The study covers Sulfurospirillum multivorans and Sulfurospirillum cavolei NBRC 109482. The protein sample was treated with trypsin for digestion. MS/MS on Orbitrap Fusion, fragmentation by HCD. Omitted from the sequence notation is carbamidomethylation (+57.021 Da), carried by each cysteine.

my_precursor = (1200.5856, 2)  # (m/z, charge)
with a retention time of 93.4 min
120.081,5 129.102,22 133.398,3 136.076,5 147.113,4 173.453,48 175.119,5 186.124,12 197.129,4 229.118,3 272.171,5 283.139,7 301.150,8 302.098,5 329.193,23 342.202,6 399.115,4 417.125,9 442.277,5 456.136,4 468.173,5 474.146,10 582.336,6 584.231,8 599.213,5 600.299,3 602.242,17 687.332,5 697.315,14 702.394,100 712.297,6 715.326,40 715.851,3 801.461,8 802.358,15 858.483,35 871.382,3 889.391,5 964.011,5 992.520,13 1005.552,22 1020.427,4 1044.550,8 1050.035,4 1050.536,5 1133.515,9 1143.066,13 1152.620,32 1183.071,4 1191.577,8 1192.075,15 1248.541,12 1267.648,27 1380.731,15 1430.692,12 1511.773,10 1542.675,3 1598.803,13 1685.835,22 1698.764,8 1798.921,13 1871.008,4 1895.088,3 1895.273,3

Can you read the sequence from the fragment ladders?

The precursor appears at m/z 1200.5856 with charge 2+; its neutral mass is 2399.157 Da.

Beginning at water plus a proton (19.018), read the y ions from the C-terminus:
y1 175.119: +156.101 = R
y2 272.171: +97.052 = P
y3 329.193: +57.022 = G
y4 442.277: +113.084 = L/I
y6 702.394: +260.117 = possibly L/I + M(+15.99), or P + Y
y7 801.461: +99.067 = V
y8 858.483: +57.022 = G
y9 1005.552: +147.069 = F
y10 1152.620: +147.068 = F
y11 1267.648: +115.028 = D
y12 1380.731: +113.083 = L/I
y13 1511.773: +131.042 = M
y14 1598.803: +87.030 = S
y15 1685.835: +87.032 = S
y16 1798.921: +113.086 = L/I
Subtract the last y ion from the whole peptide (MH+): 601.24 = a gap, not read here

b series from the N-terminal end, starting value H+ (1.007):
b(n) 302.098: +301.091 = possibly D + W
b(n) 417.125: +115.027 = D
b(n) 474.146: +57.021 = G
b(n) 602.242: +128.096 = K
b(n) 715.326: +113.084 = L/I
b(n) 802.358: +87.032 = S
b(n) 889.391: +87.033 = S
b(n) 1020.427: +131.036 = M
b(n) 1133.515: +113.088 = L/I
b(n) 1248.541: +115.026 = D
b(n) 1542.675: +294.134 = maybe F + F
b(n) 1698.764: +156.089 = possibly R, or G + V

The steps fix (301.091 Da)DGKLSSMLDFFGV(260.117 Da)LGPR, where a mass stands for residues that they leave open. L is written for L/I.

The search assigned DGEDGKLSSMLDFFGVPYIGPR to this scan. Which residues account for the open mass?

The gap of 301.091 is DGE, calculated 301.091.
The gap of 260.117 is PY, calculated 260.116.
Calculated mass 2399.147 Da; observed 2399.157 Da.

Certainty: 99%
Marked peaks: immonium F 120.081 | immonium Y 136.076 | y1 175.119 | int. GK 186.124 | int. VP 197.129 | int. LD 229.118 | y2 272.171 | int. DGK 301.150 | b3 302.098 | y3 329.193 | b4-H2O 399.115 | b4 417.125 | y4 442.277 | b5-H2O 456.136 | b5 474.146 | b6-H2O 584.231 | b6 602.242 | a7 687.332 | b7-H2O 697.315 | y6 702.394 | b7 715.326 | y7 801.461 | b8 802.358 | y8 858.483 | b9-H2O 871.382 | b9 889.391 | y17 2+ 964.011 | y18 2+ 992.520 | y9 1005.552 | b10 1020.427 | y19 2+ 1050.035 | y19 2+ iso1 1050.536 | b11 1133.515 | y21 2+ 1143.066 | y10 1152.620 | prec-H2O 2+ 1191.577 | prec-NH3 2+ 1192.075 | b12 1248.541 | y11 1267.648 | y12 1380.731 | y13 1511.773 | b14 1542.675 | y14 1598.803 | y15 1685.835 | b16 1698.764 | y16 1798.921